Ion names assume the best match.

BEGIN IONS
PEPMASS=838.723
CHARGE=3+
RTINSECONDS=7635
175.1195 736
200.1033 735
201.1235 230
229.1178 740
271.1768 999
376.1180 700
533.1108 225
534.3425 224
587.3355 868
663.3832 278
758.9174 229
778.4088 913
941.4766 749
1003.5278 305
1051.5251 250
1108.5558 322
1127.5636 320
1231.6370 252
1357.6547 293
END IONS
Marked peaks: y2-17 at 271.1768, y6 at 778.4088, y7 at 941.4766, b2 at 229.1178, y1 at 175.1195, y8 at 1127.5636, y5 at 663.3832, a2 at 201.1235, y4 at 534.3425
Putative IDs:
1. EVIWSGDELQDDWYDEFVIR (0.90)
Modifications: none | Chemical formula: C115H160N26O38 | Theoretical neutral mass: 2513.1387 Da | Share of listed intensity explained: 55% | Backbone bonds with an ion: 7 of 19 | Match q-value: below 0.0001 | From protein: YncI copper-binding domain-containing protein (Pden_4444, A1BAG4) | Taxon: Paracoccus denitrificans | Order not shown by the fragments: E1-V2, I3-D12, F17-I19
Likely interfering peptide: AAGVILDLEDFHDLSETVPLMAR (3+, m/z 838.10): b3 at 200.1033, y5 at 587.3355, y9 at 1003.5278, y11 at 1231.6370

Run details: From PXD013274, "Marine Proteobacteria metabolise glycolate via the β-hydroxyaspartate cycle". The sample analysed here came from Paracoccus denitrificans PD1222. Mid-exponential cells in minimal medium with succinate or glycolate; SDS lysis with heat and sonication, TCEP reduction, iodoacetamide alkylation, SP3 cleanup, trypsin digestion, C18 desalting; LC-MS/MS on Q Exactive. Experimental condition: strain: PD1222; material: cells; time: mid-exponential phase; extract: SDS lysate, tryptic peptides (SP3). Protein cleavage by trypsin. Instrument: Q Exactive.